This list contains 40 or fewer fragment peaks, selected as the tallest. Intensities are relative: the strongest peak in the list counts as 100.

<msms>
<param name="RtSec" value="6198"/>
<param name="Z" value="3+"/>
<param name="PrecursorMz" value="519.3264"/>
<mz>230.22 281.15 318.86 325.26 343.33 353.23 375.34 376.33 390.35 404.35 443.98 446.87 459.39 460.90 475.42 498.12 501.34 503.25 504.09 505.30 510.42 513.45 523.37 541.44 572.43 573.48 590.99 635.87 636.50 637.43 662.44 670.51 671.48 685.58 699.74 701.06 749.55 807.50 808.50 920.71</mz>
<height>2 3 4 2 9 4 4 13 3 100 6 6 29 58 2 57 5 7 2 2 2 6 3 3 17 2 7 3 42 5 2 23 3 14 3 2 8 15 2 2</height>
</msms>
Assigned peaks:
* 318.86 = y3^2
* 343.33 = b1
* 375.34 = y4^2
* 376.33 = y1
* 404.35 = b5^2
* 443.98 = y5^2
* 460.90 = b6^2
* 523.37 = y2
* 541.44 = b3
* 590.99 = b8^2
* 636.50 = y3
* 637.43 = y3 13C
* 670.51 = b4
* 671.48 = b4 13C
* 749.55 = y4
* 807.50 = b5
* 808.50 = b5 13C
* 920.71 = b6
Likeliest peptide: (+229.16)-IVVEHIIM(+15.99)K(+229.16)
Match confidence: very high
Elemental formula: C66[13C]8H128N14[15N]2O17S; Monoisotopic mass: 1554.9573 Da; Explained intensity: 63%; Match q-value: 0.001; Source protein: Transmembrane protein 33 (TMEM33, P57088); Species: Homo sapiens; Observed mass: 1554.957 Da; Order taken from the database: none

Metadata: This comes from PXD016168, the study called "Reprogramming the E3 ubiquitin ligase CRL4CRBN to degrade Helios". The biological material was derived from Homo sapiens. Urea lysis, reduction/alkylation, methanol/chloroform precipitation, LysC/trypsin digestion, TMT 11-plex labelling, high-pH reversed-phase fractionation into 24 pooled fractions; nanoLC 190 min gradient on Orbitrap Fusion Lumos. Sample conditions: run type: fraction series; strain: Jurkat; material: cells; health: T-cell acute lymphoblastic leukemia cell line; time: 4 hours; tmt channels: vehicle (DMSO) x3, ALV1 1 µM, ALV2 1 µM; fraction: 24. Digestion of the proteins employed trypsin. Fragmentation by CID; spectra measured on Orbitrap Fusion Lumos. The fragment scans are low resolution (about ±0.5 m/z).